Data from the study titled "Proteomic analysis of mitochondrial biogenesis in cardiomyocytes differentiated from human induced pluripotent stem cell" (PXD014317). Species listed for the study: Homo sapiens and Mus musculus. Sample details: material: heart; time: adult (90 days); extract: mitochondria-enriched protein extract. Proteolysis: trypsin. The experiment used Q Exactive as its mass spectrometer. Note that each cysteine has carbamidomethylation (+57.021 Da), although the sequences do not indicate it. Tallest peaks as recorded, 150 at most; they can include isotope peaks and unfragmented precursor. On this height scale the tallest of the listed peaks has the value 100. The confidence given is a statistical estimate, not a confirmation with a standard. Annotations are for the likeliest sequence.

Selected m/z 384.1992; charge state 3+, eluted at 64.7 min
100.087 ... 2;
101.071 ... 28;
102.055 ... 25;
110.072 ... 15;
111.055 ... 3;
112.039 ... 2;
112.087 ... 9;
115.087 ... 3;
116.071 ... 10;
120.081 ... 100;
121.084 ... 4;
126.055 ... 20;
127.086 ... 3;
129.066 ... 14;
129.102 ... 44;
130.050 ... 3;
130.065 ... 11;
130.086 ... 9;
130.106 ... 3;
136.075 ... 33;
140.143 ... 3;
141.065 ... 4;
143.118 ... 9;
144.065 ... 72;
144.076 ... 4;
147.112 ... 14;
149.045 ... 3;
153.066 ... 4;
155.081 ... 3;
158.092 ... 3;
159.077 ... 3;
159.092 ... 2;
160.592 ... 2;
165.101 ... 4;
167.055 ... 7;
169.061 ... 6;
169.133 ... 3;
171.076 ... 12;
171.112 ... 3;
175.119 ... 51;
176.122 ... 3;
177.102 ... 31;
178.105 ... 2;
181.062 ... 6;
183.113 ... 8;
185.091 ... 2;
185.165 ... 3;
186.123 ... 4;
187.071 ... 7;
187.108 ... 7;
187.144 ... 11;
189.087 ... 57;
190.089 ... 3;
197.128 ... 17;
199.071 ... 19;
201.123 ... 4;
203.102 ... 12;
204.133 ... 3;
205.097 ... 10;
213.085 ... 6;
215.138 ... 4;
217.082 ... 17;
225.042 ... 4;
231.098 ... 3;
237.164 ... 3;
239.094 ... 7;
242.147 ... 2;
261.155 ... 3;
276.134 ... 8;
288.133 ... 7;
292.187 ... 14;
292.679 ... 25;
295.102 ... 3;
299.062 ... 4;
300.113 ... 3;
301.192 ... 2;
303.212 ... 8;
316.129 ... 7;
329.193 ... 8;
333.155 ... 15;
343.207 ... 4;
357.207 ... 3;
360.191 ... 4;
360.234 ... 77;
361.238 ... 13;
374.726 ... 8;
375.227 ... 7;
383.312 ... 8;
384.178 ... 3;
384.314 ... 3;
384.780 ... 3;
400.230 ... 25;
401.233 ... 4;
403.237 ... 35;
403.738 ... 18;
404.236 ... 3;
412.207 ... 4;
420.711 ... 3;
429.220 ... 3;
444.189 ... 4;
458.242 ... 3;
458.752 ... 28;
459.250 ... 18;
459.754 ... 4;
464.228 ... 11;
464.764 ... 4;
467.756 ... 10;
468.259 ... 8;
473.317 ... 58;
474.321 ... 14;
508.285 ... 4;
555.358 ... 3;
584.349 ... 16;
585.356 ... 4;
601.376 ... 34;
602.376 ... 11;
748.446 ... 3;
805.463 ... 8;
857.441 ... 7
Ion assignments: y1 +R (175.119), y2 +K (303.212), y3 +G (360.234), y4 +I (473.317), y4^2+ (237.164), y5 +Q (601.376), y5^2+ (301.192), y6 +F (748.446), y6^2+ (374.726), y7 +G (805.463), y7^2+ (403.237), y8^2+ +E (467.756), b2 +DT (217.082), y1-NH3 (158.092), y3-NH3 (343.207), y5-NH3 (584.349), y5-NH3^2+ (292.679), y8-H2O^2+ (458.752), b2-H2O (199.071), a2 (189.087), internal IG-CO (143.118), internal EG-CO (159.077), internal EG-H2O (169.061), internal IG (171.112), internal GF-CO (177.102), internal GK (186.123), internal EG (187.071), internal TE-CO (203.102), internal GF (205.097), internal TE-H2O (213.085), internal TE (231.098), internal QI (242.147), internal FQ (276.134), internal GFQ (333.155), Q immonium (101.071), E immonium (102.055), R-NH3 immonium (112.087), F immonium (120.081), F immonium M+1 (121.084), y1 M+1 (176.122), internal GF-CO M+1 (178.105), a2 M+1 (190.089), y3 M+1 (361.238), y6^2+ M+1 (375.227), y7^2+ M+1 (403.738), y7^2+ M+2 (404.236), y8-H2O^2+ M+1 (459.250), y8-H2O^2+ M+2 (459.754), y8^2+ M+1 (468.259), y4 M+1 (474.321), y5-NH3 M+1 (585.356), y5 M+1 (602.376)
Assignment: DTEGFQIGKR (0.99)
PTMs: none; Chemical formula: C49H79N15O17; Calculated mass: 1149.5778 Da; Mass error: -1.8 ppm; Intensity explained: 62%; Backbone bonds with an ion: 8 of 9; Protein's organism: Mus musculus; Neutral mass: 1149.576 Da